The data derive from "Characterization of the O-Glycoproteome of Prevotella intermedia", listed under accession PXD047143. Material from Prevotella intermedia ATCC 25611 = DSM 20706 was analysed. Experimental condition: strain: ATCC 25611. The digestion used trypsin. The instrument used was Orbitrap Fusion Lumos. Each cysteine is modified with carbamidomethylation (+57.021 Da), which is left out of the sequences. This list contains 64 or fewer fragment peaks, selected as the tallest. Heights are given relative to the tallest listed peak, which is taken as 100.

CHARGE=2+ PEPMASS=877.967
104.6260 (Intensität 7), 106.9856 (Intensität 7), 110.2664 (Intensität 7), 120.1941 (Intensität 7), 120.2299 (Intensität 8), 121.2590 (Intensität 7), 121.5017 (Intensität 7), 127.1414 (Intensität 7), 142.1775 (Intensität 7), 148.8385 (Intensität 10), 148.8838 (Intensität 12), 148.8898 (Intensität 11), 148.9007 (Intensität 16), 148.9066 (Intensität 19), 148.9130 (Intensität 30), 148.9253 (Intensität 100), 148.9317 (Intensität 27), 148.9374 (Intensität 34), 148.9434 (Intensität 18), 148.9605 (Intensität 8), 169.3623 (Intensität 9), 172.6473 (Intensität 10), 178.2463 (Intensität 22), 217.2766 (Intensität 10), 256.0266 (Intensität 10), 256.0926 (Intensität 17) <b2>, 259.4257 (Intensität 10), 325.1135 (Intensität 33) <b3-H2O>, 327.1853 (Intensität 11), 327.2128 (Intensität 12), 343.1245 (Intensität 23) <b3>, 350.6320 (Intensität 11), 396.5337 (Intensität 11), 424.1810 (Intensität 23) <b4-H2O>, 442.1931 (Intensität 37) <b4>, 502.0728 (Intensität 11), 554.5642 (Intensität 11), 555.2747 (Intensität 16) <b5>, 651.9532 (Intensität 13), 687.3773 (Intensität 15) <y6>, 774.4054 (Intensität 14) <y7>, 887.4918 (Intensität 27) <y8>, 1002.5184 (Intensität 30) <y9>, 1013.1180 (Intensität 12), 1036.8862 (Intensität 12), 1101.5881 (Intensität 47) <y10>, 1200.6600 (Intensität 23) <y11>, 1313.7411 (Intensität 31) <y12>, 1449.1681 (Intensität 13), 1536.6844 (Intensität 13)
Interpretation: (+26)-DNSVLVVDLSGVLNER
Match probability: 0.85
Calculated monoisotopic mass: 1753.9210 Da
Bond coverage: 9 of 15
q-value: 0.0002